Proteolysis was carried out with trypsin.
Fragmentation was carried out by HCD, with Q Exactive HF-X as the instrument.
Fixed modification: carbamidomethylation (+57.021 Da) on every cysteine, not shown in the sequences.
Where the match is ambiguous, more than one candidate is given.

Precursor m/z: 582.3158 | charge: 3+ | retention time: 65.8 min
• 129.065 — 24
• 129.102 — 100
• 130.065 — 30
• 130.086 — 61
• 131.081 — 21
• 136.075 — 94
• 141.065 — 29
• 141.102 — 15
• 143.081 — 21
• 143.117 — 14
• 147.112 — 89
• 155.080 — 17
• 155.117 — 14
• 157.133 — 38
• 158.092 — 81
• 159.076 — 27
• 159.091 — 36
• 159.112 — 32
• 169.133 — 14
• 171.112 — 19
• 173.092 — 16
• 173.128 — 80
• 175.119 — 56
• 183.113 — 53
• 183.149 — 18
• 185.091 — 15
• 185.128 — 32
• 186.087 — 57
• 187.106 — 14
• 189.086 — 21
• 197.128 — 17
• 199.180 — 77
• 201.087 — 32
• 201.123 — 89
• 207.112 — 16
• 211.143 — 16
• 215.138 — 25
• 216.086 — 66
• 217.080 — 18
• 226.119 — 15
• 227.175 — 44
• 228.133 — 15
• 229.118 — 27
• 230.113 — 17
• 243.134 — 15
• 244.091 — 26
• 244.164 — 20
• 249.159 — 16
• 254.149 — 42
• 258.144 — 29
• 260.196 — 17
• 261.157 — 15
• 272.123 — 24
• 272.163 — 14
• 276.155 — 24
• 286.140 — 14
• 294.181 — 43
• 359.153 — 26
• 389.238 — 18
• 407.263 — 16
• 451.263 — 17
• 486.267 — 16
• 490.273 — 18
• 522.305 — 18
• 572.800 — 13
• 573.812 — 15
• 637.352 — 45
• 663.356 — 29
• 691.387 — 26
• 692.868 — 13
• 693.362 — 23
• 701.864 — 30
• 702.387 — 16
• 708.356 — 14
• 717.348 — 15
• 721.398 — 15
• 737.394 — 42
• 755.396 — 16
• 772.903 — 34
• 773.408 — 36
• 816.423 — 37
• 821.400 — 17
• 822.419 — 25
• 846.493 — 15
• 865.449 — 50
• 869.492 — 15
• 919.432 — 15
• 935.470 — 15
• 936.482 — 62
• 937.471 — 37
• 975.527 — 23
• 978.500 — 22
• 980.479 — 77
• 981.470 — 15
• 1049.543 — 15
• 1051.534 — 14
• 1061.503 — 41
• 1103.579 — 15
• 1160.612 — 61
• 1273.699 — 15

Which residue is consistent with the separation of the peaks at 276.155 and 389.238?
The gap amounts to 113.083; the matching residue is leucine or isoleucine (L/I) at residue mass 113.084.

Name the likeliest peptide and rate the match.
* LSAAEIGQETDKLIEK (99%)

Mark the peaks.
m/z 147.112: y1
m/z 276.155: y2
m/z 389.238: y3
m/z 846.493: y7
m/z 975.527: y8
m/z 1103.579: y9
m/z 1160.612: y10
m/z 1273.699: y11
m/z 637.352: y11^2
m/z 701.864: y12^2
m/z 737.394: y13^2
m/z 772.903: y14^2
m/z 816.423: y15^2
m/z 201.123: b2
m/z 272.163: b3
m/z 129.102: y1-H2O
m/z 130.086: y1-NH3
m/z 258.144: y2-H2O
m/z 692.868: y12-H2O^2
m/z 693.362: y12-NH3^2
m/z 183.113: b2-H2O
m/z 254.149: b3-H2O
m/z 173.128: a2
m/z 244.164: a3
m/z 230.113: internal-SAA
m/z 272.123: internal-AAE
m/z 359.153: internal-QET
m/z 773.408: y14^2 13C

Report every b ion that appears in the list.
b2 and b3.